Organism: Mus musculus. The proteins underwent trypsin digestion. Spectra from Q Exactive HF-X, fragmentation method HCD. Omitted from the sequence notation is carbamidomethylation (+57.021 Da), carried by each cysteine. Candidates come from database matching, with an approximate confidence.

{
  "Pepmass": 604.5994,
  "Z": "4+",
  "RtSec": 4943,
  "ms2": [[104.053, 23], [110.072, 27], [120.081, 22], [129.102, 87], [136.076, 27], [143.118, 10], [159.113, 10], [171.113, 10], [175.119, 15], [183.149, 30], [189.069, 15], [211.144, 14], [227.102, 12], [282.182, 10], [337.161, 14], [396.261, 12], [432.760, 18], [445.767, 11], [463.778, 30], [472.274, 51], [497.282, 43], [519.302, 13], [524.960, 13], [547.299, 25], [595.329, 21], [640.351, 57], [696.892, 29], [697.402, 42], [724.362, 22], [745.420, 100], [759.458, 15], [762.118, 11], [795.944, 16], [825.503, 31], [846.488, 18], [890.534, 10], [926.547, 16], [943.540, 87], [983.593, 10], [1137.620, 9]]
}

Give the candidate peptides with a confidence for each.
MGLKGPLKTPIAAGHPSMNLLLR
Match probability: 0.99

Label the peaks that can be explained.
y1: 175.12
y6: 759.46
y7: 846.49
y8: 943.54
y8²⁺: 472.27
y10: 1137.62
y12²⁺: 640.35
y13²⁺: 696.89
y14²⁺: 745.42
y14³⁺: 497.28
y15²⁺: 795.94
y22³⁺: 762.12
b2: 189.07
b7: 697.40
b8: 825.50
b9: 926.55
b9²⁺: 463.78
int GL-CO: 143.12
int GL: 171.11
int PL-CO: 183.15
int PL: 211.14
int PIA: 282.18
int AAGH: 337.16
int LKGP: 396.26
int PIAAGH: 547.30
M immonium: 104.05
H immonium: 110.07